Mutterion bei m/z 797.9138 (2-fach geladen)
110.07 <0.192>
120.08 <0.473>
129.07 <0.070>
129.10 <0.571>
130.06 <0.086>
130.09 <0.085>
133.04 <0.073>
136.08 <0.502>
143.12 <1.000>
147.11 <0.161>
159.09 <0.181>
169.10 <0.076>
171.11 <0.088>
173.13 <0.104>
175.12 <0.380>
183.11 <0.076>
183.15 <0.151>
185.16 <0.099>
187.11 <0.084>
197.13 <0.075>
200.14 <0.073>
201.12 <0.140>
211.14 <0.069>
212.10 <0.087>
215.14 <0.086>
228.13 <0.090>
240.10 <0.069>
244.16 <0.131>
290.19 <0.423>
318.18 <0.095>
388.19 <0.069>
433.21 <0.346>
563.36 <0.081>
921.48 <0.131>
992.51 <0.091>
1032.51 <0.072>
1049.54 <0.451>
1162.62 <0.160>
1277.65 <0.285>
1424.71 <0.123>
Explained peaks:
- 175.12: y1 +R
- 563.36: y4 +FIK
- 921.48: y7 +NED
- 992.51: y8 +A
- 1049.54: y9 +G
- 1162.62: y10 +L
- 1277.65: y11 +D
- 1424.71: y12 +F
- 171.11: b1 +(+57.02)-L
- 318.18: b2 +F
- 433.21: b3 +D
- 1032.51: y9-NH3
- 143.12: a1
- 290.19: a2
- 129.07: internal GA
- 120.08: immonium F
Candidates, best first: {"(+57.02)-LFDLGANEDFIKR": "moderate"}
Observed mass: 1593.813 Da

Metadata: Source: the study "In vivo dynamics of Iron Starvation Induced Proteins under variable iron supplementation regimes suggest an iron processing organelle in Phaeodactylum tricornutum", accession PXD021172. The origin of the sample is Phaeodactylum tricornutum. Sample details: material: cells. Protease: trypsin. These spectra were measured on Q Exactive Plus.